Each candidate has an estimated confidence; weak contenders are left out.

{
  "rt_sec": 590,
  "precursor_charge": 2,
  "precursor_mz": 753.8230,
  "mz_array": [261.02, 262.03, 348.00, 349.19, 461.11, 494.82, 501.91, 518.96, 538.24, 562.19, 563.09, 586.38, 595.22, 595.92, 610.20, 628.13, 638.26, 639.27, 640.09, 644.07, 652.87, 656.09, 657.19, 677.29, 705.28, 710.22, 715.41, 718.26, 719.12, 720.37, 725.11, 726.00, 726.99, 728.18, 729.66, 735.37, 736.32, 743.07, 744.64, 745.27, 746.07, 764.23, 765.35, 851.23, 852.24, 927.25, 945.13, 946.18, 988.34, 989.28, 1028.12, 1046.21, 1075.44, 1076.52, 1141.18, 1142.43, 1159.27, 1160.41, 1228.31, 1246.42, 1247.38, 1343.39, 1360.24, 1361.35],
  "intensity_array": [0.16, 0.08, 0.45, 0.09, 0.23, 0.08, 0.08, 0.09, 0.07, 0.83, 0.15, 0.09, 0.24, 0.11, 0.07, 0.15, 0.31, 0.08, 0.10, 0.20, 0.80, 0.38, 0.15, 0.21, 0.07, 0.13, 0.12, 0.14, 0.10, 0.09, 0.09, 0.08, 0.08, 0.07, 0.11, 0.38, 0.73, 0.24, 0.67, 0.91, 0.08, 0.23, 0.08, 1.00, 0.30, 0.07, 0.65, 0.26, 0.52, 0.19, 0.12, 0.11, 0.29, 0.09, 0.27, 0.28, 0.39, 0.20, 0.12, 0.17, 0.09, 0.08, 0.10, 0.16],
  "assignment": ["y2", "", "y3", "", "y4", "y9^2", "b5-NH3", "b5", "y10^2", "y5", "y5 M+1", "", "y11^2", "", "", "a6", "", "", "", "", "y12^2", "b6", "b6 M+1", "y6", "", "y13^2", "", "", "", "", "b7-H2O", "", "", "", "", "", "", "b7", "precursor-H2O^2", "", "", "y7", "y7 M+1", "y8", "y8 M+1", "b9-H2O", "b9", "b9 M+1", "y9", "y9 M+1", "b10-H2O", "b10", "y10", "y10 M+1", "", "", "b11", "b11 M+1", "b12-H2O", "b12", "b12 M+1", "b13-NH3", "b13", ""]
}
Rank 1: SDDNSHSSDTISNK - 99%
Formula: C57H91N19O29 | Monoisotopic mass: 1505.6230 Da | Bond coverage: 13 of 13 | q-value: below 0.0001 | Source protein: Magnesium and cobalt efflux protein CorC (corC, P0AE80) | Precursor neutral mass: 1505.631 Da | Residues whose order the peaks leave open: none

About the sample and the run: The origin of the sample is Escherichia coli. The study compares the proteome of Escherichia coli in exponential growth in LB with cells that were suddenly shifted to carbon-free M9 salts for 4 hours. Each condition has two biological replicates, analysed label-free. Conditions of this sample: material: cells. Cleavage enzyme: trypsin. Mass spectrometer: LTQ Orbitrap Elite. Fragmentation method: CID. Fragment masses are of low resolution, good to about 0.5 m/z.